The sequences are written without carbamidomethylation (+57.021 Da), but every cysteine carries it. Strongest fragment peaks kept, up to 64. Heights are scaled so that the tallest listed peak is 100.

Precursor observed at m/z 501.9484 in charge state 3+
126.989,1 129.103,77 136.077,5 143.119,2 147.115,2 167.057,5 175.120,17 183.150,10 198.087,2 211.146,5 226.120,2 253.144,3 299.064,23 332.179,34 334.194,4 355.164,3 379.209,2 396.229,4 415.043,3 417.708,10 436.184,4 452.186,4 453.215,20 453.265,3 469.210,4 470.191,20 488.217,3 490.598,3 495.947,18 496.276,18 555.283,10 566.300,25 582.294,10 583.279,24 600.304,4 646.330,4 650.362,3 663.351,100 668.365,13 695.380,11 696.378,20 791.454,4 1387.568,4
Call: QDKN[+0.9840]LIKPLYDR (prob. 75%); Q[+0.9840]DKNLIKPLYDR (prob. 25%)
Localization is not certain.
Protein: Protein FAM13C (FAM13C, Q8NE31)
Organism: Homo sapiens
Precursor neutral mass: 1502.823 Da
Annotation (top candidate):
immonium Y: 136.077
y1: 175.120
int PL-CO: 183.150
int PL: 211.146
y5++: 332.179
b3-NH3: 355.164
y6++: 396.229
y3-NH3: 436.184
y3: 453.215
b4-H2O: 469.210
b4-NH3: 470.191
precursor-H2O+++: 495.947
precursor-NH3+++: 496.276
y4: 566.300
b5-H2O: 582.294
b5-NH3: 583.279
b5: 600.304
y5-NH3: 646.330
y5: 663.351
b6-H2O: 695.380
y6: 791.454

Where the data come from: The sample was taken from Homo sapiens. Digestion was done with trypsin. Ions fragmented via HCD.